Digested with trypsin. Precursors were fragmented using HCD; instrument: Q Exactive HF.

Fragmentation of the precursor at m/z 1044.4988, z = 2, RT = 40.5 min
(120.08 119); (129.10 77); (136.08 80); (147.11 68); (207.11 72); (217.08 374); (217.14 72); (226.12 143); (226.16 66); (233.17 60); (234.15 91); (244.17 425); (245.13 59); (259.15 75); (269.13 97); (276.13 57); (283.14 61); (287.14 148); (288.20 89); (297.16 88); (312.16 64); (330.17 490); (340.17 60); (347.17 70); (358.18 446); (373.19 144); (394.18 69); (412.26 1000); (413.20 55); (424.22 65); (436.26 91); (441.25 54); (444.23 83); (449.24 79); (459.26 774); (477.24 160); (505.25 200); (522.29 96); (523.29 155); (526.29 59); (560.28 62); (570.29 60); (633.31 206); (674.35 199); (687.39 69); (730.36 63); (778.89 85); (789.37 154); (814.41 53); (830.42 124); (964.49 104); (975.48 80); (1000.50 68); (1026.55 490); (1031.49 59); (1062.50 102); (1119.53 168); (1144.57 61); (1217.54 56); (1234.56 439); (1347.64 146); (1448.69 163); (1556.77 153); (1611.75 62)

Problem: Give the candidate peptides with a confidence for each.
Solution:
1) SELFYTLN[Deamidated]GSSVDSQPQSK, confident, 99%

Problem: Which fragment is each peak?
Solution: 120.08: immonium F; 129.10: y1-H2O; 136.08: immonium Y; 147.11: y1; 217.08: b2; 226.12: QP internal; 234.15: y2; 312.16: b3-H2O; 330.17: b3; 424.22: LFY internal; 449.24: a4; 459.26: y4; 477.24: b4; 570.29: y5-NH3; 674.35: y6; 789.37: y7; 975.48: y9; 1062.50: y10; 1119.53: y11; 1217.54: y12-NH3; 1234.56: y12; 1347.64: y13; 1448.69: y14; 1611.75: y15